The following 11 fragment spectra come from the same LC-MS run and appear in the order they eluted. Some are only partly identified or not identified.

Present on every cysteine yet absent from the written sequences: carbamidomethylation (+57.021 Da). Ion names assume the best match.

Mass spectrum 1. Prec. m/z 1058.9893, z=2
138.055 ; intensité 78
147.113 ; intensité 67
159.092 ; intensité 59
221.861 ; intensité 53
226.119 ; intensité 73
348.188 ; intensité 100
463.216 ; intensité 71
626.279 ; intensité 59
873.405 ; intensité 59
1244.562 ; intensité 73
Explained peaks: 147.113 y1 +K; 348.188 y3 +SN; 463.216 y4 +D; 626.279 y5 +Y; 1244.562 y10; 873.405 b7; 159.092 imm. W
First choice: WDTNKLDHHTDKYDSNK - good, 90%
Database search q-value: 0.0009
Protein's organism: Equus caballus

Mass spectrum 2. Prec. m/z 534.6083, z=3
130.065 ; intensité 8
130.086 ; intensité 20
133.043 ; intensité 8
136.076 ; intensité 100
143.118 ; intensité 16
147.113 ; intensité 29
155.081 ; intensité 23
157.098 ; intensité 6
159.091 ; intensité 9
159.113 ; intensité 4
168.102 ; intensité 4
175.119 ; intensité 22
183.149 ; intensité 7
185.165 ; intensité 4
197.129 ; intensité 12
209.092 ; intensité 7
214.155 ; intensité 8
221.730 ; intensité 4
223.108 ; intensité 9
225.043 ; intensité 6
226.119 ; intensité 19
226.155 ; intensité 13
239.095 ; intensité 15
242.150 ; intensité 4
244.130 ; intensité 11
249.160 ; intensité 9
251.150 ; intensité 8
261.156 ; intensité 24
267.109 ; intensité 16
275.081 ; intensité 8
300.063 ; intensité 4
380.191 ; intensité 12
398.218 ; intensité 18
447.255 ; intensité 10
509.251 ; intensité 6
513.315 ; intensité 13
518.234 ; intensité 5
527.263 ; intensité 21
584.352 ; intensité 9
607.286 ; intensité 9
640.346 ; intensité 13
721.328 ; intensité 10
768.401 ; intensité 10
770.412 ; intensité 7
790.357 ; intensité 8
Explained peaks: 147.113 y1 +K; 447.255 y4 +SVN; 607.286 y5 +C; 721.328 y6 +N; 261.156 b2 +FL; 398.218 b3 +H; 527.263 b4 +E; 640.346 b5 +I; 768.401 b6 +Q; 130.086 y1-NH3; 244.130 y2-NH3; 509.251 b4-H2O; 380.191 int(LHE); 133.043 imm. C(cam)
First choice: FLHEIQLNCSVNK - firm, 99%
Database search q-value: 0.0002

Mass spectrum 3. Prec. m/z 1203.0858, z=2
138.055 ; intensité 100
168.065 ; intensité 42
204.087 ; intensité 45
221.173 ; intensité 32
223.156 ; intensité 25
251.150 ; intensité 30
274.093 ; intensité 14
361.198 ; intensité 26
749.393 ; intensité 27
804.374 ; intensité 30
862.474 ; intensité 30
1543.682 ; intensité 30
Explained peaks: 804.374 y8; 1543.682 y16; 251.150 b2 +HL; 749.393 b7; 862.474 b8 +L; 361.198 b3-H2O; 223.156 a2
First choice: HLQEALGLPAVGGDENPEGTSEGK - tentative, 60%

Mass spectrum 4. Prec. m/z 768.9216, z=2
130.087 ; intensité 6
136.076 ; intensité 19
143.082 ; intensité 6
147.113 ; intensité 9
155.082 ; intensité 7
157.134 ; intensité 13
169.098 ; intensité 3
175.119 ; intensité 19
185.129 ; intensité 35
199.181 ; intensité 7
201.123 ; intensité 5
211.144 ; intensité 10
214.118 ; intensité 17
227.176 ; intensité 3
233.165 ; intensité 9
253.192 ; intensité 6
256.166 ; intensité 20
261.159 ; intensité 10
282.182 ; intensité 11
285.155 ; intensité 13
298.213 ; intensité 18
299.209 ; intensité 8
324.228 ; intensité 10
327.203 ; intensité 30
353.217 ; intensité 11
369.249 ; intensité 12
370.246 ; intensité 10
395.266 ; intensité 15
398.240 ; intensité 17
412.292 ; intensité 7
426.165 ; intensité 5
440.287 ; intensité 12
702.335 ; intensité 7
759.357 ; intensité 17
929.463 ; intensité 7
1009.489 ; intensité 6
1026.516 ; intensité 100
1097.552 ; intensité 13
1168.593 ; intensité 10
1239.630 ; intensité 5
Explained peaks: 175.119 y1 +R; 702.335 y6; 759.357 y7 +G; 929.463 y9 +GL; 1026.516 y10 +P; 1097.552 y11 +A; 1168.593 y12 +A; 1239.630 y13 +A; 185.129 b2 +AL; 298.213 b3 +L; 369.249 b4 +A; 440.287 b5 +A; 1009.489 y10-NH3; 157.134 a2; 412.292 a5; 143.082 int(AA); 155.082 int(PG); 169.098 int(AP); 199.181 int(LL-CO); 214.118 int(AAA); 227.176 int(LL); 256.166 int(LAA); 327.203 int(LAAA)
First choice: ALLAAAPGLGPQAACR - firm, 99%
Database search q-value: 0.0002
Protein's organism: Equus caballus

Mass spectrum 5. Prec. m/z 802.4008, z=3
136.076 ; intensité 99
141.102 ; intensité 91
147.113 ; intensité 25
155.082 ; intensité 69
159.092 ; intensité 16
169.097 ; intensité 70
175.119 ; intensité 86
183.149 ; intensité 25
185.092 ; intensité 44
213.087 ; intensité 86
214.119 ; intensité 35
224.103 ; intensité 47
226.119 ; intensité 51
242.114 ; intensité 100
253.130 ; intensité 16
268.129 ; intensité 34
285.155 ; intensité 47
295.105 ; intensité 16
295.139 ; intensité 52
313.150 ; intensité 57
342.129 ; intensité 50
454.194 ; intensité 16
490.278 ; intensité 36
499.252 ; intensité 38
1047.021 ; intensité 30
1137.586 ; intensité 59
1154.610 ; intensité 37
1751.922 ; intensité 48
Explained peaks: 175.119 y1 +R; 490.278 y4 +PFA; 1154.610 y9; 1751.922 y15; 1047.021 y18^2 +PDE; 169.097 b2 +AP; 226.119 b3 +G; 313.150 b4 +S; 1137.586 y9-NH3; 295.139 b4-H2O; 141.102 a2; 285.155 a4; 155.082 int(PG); 185.092 int(SP); 213.087 int(PD); 224.103 int(PGS-H2O); 242.114 int(PGS); 342.129 int(PDE); 454.194 int(PGSPD); 499.252 int(PSSQV); 136.076 imm. Y
First choice: APGSPDEPSSQVVPFYTRPFAR - good, 90%
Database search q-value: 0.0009
Protein's organism: Equus caballus

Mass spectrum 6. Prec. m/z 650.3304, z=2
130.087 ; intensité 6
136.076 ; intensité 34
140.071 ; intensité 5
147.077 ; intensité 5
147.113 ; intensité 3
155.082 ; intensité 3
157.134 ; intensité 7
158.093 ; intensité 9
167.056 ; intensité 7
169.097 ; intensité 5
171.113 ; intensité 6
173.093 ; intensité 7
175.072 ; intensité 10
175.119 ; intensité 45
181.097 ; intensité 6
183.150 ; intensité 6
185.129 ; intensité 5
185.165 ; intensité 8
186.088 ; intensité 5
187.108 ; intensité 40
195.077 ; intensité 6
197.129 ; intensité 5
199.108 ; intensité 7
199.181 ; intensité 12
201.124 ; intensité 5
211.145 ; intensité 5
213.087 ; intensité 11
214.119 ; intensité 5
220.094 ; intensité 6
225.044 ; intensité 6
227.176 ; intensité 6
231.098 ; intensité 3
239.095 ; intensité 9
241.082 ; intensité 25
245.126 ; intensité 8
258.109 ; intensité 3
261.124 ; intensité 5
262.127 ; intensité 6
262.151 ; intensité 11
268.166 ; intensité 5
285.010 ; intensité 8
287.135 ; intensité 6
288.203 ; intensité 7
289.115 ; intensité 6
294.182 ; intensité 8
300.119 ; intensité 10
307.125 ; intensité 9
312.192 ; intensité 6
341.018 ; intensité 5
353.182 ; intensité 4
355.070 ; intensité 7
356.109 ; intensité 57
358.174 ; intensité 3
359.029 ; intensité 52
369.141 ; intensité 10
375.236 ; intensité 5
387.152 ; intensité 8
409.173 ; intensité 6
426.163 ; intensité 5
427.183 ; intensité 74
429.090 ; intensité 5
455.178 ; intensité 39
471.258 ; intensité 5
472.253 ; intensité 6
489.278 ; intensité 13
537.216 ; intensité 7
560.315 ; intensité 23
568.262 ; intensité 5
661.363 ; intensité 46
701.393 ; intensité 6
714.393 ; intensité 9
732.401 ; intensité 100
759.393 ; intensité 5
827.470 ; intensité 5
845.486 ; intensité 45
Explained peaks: 175.119 y1 +R; 262.151 y2 +S; 375.236 y3 +L; 489.278 y4 +N; 560.315 y5 +A; 661.363 y6 +T; 732.401 y7 +A; 845.486 y8 +I; 241.082 b2 +[Gln->pyro-Glu]-QE; 356.109 b3 +D; 455.178 b4 +V; 568.262 b5 +I; 158.093 y1-NH3; 245.126 y2-NH3; 472.253 y4-NH3; 714.393 y7-H2O; 827.470 y8-H2O; 213.087 a2; 427.183 a4; 155.082 int(AT-H2O); 157.134 int(IA-CO); 173.093 int(AT); 185.129 int(IA); 186.088 int(AN); 201.124 int(LS); 287.135 int(TAN); 358.174 int(ATAN)
First choice: [Gln->pyro-Glu]-QEDVIATANLSR - firm, 99%
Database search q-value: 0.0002

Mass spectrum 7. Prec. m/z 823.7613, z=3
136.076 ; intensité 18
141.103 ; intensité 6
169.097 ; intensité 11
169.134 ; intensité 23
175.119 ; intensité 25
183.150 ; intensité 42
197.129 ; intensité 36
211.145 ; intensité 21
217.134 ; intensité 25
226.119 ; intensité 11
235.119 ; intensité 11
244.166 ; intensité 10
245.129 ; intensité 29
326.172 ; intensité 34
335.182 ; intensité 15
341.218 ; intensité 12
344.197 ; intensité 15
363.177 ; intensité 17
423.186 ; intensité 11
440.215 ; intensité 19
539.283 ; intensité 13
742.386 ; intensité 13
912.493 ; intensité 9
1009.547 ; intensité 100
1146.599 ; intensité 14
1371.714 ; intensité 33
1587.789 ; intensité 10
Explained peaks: 175.119 y1 +R; 742.386 y6; 912.493 y8 +AV; 1009.547 y9 +P; 1146.599 y10 +H; 1371.714 y13 +PGA; 1587.789 y15 +SE; 197.129 b2 +VP; 539.283 b5 +LDN; 169.134 a2; 141.103 int(PA-CO); 169.097 int(PA); 183.150 int(PL-CO); 211.145 int(PL); 217.134 int(PF-CO); 226.119 int(PGA); 235.119 int(HP); 245.129 int(PF); 326.172 int(PLD); 344.197 int(PFV); 363.177 int(PGAH); 440.215 int(PLDN); 136.076 imm. Y
First choice: VPLDNPFVSEPGAHPAVYAYGIR - good, 90%
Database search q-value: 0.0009
Protein's organism: Equus caballus

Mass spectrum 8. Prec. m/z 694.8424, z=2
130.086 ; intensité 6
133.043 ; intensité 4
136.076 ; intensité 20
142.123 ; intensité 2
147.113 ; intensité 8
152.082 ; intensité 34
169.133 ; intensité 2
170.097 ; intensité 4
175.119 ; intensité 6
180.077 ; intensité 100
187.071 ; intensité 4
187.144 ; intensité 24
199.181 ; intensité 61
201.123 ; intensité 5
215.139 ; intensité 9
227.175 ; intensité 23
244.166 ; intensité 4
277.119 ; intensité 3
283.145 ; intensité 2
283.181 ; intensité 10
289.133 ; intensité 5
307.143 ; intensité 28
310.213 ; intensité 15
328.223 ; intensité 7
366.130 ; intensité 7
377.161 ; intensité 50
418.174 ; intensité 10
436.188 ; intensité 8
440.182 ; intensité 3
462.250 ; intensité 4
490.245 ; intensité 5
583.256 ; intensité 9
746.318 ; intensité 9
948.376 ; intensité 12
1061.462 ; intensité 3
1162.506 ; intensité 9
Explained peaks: 147.113 y1 +K; 307.143 y2 +C; 436.188 y3 +E; 583.256 y4 +F; 746.318 y5 +Y; 948.376 y7 +SD; 1061.462 y8 +I; 1162.506 y9 +T; 227.175 b2 +II; 328.223 b3 +T; 130.086 y1-NH3; 289.133 y2-H2O; 418.174 y3-H2O; 310.213 b3-H2O; 199.181 a2; 187.144 int(IT-CO); 201.123 int(IS); 215.139 int(IT); 277.119 int(FE); 366.130 int(SDY); 440.182 int(YFE); 133.043 imm. C(cam); 136.076 imm. Y
First choice: IITISDYFECK - firm, 99%
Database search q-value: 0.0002
Protein's organism: Equus caballus

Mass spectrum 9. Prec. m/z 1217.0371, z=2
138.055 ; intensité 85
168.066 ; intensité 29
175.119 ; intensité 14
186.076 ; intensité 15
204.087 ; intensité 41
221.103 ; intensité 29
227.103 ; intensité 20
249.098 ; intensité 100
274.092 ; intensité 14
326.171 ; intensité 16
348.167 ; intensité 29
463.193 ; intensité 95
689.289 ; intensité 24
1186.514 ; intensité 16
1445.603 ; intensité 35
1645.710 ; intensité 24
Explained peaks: 175.119 y1 +R; 1186.514 y9; 1445.603 y12 +GSD; 1645.710 y14 +TV; 249.098 b2 +[Gln->pyro-Glu]-QH; 348.167 b3 +V; 463.193 b4 +D; 689.289 b6 +PE; 221.103 a2; 227.103 int(PE); 326.171 int(PEV)
First choice: [Gln->pyro-Glu]-QHVDPEVTVGSDAYCNLMMQR - good, 90%
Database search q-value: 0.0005
Protein's organism: Equus caballus

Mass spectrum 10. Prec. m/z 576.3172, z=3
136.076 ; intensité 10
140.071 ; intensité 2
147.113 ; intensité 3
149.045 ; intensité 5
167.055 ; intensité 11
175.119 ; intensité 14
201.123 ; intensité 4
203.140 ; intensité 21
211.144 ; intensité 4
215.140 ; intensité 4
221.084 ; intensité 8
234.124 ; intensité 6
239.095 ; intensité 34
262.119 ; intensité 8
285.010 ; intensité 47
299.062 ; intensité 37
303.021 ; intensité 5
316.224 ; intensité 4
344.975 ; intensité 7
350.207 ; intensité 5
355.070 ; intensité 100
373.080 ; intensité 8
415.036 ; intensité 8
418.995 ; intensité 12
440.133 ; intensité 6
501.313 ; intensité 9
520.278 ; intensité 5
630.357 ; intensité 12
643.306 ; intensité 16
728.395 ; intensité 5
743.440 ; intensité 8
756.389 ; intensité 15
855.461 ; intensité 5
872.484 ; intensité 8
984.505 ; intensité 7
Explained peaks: 175.119 y1 +R; 501.313 y4 +NVL; 630.357 y5 +E; 743.440 y6 +L; 872.484 y7 +E; 643.306 b5; 756.389 b6 +L; 855.461 b7 +V; 984.505 b8 +E; 728.395 a6
First choice: LRDEELVELENVLR - firm, 99%
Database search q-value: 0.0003
Protein's organism: Equus caballus

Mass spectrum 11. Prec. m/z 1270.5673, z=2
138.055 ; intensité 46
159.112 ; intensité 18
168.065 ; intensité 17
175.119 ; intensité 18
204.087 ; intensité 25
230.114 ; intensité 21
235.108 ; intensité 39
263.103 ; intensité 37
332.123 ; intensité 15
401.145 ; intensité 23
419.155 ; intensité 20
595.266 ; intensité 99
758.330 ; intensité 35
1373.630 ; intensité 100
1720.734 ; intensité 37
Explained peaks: 175.119 y1 +R; 595.266 y4 +PCY; 758.330 y5 +Y; 1373.630 y11; 1720.734 y14 +SME; 263.103 b2 +DF; 332.123 b3-H2O; 419.155 b4-H2O; 235.108 a2
First choice: DFSSVQGVSMEPGTFNVYPCYR - good, 90%
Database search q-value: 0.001
Protein's organism: Equus caballus

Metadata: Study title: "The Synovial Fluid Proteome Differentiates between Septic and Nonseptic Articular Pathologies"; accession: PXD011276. This sample is of Equus caballus origin. Conditions of this sample: material: synovial fluid; health: healthy; collection: post mortem, abattoir; extract: ProteoMiner low-abundance protein enrichment, on-bead tryptic digest. Digestion was done with trypsin. Source instrument: Q Exactive.